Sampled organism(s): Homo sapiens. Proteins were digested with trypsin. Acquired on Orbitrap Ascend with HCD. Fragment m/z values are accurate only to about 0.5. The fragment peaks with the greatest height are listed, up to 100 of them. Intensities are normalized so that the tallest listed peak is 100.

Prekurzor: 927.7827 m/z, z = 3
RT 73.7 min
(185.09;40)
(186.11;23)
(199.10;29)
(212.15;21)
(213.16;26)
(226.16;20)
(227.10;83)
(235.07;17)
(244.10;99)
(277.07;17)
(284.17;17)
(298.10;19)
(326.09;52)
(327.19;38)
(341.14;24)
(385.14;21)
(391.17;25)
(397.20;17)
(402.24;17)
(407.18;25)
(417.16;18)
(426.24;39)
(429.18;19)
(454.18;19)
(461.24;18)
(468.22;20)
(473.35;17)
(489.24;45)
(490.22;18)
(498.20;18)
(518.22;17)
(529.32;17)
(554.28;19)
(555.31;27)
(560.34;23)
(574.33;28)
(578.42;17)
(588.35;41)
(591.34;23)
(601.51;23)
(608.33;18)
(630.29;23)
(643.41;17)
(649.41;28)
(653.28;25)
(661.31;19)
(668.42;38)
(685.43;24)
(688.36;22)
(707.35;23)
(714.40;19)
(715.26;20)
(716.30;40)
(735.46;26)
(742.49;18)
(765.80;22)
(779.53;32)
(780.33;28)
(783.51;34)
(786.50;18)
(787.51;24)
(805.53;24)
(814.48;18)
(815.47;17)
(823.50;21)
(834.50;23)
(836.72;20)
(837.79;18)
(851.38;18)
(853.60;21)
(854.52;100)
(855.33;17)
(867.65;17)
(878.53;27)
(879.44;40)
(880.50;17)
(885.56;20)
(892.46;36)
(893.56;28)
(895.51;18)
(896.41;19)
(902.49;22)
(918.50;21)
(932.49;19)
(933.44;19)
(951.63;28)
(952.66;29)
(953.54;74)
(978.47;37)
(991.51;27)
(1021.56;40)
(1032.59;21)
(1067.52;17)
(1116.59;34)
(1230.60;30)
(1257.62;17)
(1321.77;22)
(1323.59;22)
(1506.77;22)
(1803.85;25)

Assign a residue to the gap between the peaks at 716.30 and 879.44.
Between the peaks lies a gap of 163.14, matching tyrosine (Y), for which the residue mass is 163.06.

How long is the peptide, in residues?
24 residues.

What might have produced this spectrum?
DQFPEVYVPTVFENYVADIEVDGK(+8.01)
Probability: 99%
Alternatives: none

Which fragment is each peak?
  212.15 y2
  226.16 b2-H2O
  227.10 b2-NH3
  244.10 b2
  327.19 y3
  391.17 b3
  426.24 y4
  555.31 y5
  668.42 y6
  688.36 a6
  716.30 b6
  783.51 y7
  851.38 a7
  854.52 y8
  855.33 y8 isotope
  879.44 b7
  880.50 b7 isotope
  902.49 y16++
  953.54 y9
  978.47 b8
  1116.59 y10
  1230.60 y11
  1257.62 b11-H2O
  1506.77 y13
  1803.85 y16